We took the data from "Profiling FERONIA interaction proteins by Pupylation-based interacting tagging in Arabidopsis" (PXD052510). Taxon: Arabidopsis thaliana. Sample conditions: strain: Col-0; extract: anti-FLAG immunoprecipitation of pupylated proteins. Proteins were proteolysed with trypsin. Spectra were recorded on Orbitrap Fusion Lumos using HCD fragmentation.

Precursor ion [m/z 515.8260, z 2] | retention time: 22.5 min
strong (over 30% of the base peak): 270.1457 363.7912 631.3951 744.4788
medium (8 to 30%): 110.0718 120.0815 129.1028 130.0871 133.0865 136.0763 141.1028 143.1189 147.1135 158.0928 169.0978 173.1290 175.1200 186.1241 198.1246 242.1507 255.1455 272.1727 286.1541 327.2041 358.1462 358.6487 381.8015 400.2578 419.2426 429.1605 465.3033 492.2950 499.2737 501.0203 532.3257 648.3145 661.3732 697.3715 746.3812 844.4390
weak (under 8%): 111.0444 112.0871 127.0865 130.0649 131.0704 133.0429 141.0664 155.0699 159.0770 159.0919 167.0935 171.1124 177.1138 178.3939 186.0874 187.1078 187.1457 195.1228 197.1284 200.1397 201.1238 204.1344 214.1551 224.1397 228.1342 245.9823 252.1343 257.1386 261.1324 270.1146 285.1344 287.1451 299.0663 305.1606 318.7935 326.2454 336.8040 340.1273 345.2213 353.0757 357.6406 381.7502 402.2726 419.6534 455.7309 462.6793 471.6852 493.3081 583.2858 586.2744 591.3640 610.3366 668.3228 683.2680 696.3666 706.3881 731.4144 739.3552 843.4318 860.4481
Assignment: [Carbamidomethyl]-TKLVIFPR [likely]; else TK[Carbamidomethyl]LVIFPR [long shot]
Labelled peaks for the leading candidate:
ion	m/z
immonium R-NH3	112.0871
immonium F	120.0815
y1-NH3	158.0928
b1	159.0770
y1	175.1200
y2-NH3	255.1455
b2-NH3	270.1457
y2	272.1727
internal LVI	326.2454
b3	400.2578
y3	419.2426
y4	532.3257
y5	631.3951
y6	744.4788